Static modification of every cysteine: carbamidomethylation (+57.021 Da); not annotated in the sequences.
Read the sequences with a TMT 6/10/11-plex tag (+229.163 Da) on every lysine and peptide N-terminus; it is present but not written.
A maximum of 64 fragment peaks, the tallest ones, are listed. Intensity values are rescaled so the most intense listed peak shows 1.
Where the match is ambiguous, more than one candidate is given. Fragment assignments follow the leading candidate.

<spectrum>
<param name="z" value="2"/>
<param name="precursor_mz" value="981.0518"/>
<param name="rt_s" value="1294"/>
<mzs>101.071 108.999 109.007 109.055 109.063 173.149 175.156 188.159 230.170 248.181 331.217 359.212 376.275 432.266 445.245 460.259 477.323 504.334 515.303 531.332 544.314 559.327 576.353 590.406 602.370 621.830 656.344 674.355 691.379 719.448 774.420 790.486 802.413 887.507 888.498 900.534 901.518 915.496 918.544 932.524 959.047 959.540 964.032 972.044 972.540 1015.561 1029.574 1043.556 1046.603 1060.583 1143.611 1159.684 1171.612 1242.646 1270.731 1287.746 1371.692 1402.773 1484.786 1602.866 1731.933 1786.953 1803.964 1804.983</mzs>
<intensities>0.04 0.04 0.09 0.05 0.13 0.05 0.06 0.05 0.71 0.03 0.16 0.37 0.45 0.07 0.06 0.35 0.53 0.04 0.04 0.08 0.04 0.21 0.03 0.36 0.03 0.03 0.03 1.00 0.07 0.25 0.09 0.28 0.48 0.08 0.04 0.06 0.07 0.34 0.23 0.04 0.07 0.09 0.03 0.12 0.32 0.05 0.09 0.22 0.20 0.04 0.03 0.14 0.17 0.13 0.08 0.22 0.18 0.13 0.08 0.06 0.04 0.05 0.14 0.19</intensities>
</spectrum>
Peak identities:
101.07	Q immonium
230.17	cleaved tag
331.22	a1
359.21	b1
376.28	y1
432.27	a2
460.26	b2
477.32	y2
531.33	a3
559.33	b3
590.41	y3
656.34	b4-H2O
674.36	b4
719.45	y4
774.42	a5
790.49	y5
802.41	b5
887.51	a6
900.53	y6-H2O
901.52	y6-NH3
915.50	b6
918.54	y6
972.04	prec-H2O(2+)
972.54	prec-NH3(2+)
1015.56	a7
1029.57	y7-NH3
1043.56	b7
1046.60	y7
1143.61	a8
1159.68	y8
1171.61	b8
1242.65	b9
1287.75	y9
1371.69	b10
1402.77	y10
1484.79	b11
Proposed peptide: ETVDQLQQAEITK (high, 99%)
Mods: only the fixed ones
Chemical formula: C79[13C]8H147N19[15N]2O29
Explained intensity: 83%
Backbone bonds with an ion: 12 of 12
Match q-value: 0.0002
Observed mass: 1960.089 Da

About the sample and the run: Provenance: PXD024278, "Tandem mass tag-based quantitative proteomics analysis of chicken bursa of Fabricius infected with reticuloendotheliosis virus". This one is from Gallus gallus. The protease used was trypsin. Acquisition: HCD on Q Exactive Plus.